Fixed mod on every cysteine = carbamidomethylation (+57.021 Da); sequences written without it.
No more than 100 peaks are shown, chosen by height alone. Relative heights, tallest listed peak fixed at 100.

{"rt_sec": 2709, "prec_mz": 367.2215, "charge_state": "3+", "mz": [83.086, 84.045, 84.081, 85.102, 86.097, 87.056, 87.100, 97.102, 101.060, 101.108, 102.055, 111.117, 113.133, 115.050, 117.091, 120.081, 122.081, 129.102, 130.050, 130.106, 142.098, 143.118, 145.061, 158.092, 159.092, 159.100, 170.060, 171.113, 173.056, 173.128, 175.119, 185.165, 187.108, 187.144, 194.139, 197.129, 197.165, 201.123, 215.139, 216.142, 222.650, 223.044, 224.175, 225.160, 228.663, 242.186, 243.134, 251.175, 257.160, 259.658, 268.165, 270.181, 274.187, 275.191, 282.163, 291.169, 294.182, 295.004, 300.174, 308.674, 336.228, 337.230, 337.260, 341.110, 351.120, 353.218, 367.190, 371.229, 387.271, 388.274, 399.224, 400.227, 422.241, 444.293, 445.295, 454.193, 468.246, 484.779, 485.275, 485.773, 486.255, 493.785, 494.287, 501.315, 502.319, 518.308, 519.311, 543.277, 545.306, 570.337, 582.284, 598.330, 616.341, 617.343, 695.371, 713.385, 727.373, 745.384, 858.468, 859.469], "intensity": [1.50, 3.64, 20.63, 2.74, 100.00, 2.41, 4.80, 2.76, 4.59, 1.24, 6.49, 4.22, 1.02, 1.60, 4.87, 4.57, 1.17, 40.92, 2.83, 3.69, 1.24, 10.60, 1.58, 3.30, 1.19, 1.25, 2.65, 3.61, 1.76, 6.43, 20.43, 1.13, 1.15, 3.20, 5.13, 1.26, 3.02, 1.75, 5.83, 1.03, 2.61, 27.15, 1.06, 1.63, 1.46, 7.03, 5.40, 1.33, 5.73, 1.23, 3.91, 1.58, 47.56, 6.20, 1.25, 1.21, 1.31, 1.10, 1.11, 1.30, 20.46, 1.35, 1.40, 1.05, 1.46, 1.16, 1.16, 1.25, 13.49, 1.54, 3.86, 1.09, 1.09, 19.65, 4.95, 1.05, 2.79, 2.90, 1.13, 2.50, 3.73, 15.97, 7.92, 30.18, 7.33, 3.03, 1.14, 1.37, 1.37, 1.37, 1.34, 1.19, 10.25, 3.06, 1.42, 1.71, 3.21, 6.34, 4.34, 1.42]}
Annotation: y1 = 175.119, y2 = 274.187, y3 = 387.271, y3^2+ = 194.139, y4 = 444.293, y4^2+ = 222.650, y5 = 501.315, y6 = 616.341, y6^2+ = 308.674, y7 = 745.384, y8 = 858.468, y9^2+ = 493.785, b2 = 242.186, b5^2+ = 300.174, b7 = 713.385, y1-NH3 = 158.092, y2-NH3 = 257.160, y7-H2O = 727.373, y9-H2O^2+ = 484.779, y9-NH3^2+ = 485.275, b2-H2O = 224.175, b2-NH3 = 225.160, b3-H2O = 337.260, b5-H2O^2+ = 291.169, b7-H2O = 695.371, GG-CO internal = 87.056, GG internal = 115.050, GL-CO internal = 143.118, N(deam)G-CO internal = 145.061, GL internal = 171.113, N(deam)G internal = 173.056, LE-CO internal = 215.139, LE internal = 243.134, GLV internal = 270.181, KLE-H2O internal = 353.218, KLE internal = 371.229, KLEN(deam) internal = 486.255, imm(E-H2O) = 84.045, imm(K-NH3) = 84.081, imm(L/I) = 86.097, imm(K) = 101.108, imm(E) = 102.055, imm(L/I) iso1 = 87.100, LE-CO internal iso1 = 216.142, y2 iso1 = 275.191, y3 iso1 = 388.274, y4 iso1 = 445.295, y9^2+ iso1 = 494.287, y5 iso1 = 502.319, y6 iso1 = 617.343, y8 iso1 = 859.469
Peptide call: LKLEN(deam)GGLVR
Confidence: 99%
Calculated mass: 1098.6397 Da
Error: +2.7 ppm
Intensity explained: 69%
From protein: ORC ubiquitin ligase 1 (OBI1, Q5W0B1)
Location: 188-197
Organism: Homo sapiens
Neutral mass: 1098.643 Da
Order not fixed by the main ion series: none

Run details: The specimen is from Homo sapiens. Sample details: strain: A549; material: cells; treatment: TNF-alpha; extract: FLAG-TNF receptor complex pull-down, in-gel digestion; method: SILAC labelling; fraction: 4. Proteins were subjected to digestion with trypsin. Ion dissociation was performed by HCD.